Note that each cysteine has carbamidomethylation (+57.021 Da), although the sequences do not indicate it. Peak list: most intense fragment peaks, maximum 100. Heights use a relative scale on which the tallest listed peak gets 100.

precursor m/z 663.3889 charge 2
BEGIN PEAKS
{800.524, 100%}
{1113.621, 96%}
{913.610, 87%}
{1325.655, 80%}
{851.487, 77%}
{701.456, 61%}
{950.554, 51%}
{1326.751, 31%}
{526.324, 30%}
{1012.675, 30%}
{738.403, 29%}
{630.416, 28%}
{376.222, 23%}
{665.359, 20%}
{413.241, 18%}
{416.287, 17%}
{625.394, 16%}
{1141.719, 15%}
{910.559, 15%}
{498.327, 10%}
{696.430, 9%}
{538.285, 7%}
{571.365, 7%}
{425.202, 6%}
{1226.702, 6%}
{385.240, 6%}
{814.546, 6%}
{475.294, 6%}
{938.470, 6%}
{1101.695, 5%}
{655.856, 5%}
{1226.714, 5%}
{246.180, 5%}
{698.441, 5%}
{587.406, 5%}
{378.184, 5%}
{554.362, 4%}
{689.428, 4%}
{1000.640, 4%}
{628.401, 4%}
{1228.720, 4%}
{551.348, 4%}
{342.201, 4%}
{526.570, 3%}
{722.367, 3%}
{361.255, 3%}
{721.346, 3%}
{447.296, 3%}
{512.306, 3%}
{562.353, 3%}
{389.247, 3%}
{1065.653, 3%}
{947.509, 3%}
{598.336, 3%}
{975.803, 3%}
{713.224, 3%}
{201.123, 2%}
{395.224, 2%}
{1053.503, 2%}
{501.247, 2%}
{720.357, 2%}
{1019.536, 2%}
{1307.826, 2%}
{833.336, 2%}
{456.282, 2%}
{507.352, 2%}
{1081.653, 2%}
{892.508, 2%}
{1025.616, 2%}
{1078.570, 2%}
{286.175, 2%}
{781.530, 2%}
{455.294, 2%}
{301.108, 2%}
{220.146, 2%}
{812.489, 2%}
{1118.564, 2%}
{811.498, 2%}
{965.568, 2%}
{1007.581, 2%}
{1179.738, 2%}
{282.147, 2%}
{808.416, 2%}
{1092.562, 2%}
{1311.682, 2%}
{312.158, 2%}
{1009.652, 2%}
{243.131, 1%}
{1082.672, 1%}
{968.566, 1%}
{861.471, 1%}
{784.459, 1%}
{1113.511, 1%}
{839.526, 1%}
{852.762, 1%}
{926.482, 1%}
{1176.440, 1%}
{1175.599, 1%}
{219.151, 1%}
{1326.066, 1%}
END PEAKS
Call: VLYVLK(lac)LYDK, 90%
Theoretical neutral mass: 1324.7642 Da
Backbone bonds with an ion: 7 of 9
From protein: Acyl carrier protein, mitochondrial (Ndufab1, Q9CR21)
Residues: 83-92
Measured neutral mass: 1324.763 Da
Residues whose order the peaks leave open: Y8-K10
Interpreted peaks: 425.202 y3; 538.285 y4; 738.403 y5; 851.487 y6; 950.554 y7; 1113.621 y8; 1226.702 y9; 376.222 b3; 475.294 b4; 447.296 a4

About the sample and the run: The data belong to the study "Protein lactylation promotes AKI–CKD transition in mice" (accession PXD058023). The analysed material came from Mus musculus. Recorded for this sample: material: kidney. The proteins were cleaved with trypsin. Instrument for these spectra: timsTOF Pro. These are deconvoluted peaks, so an ion of higher charge, the precursor included, can appear at its 1+ m/z.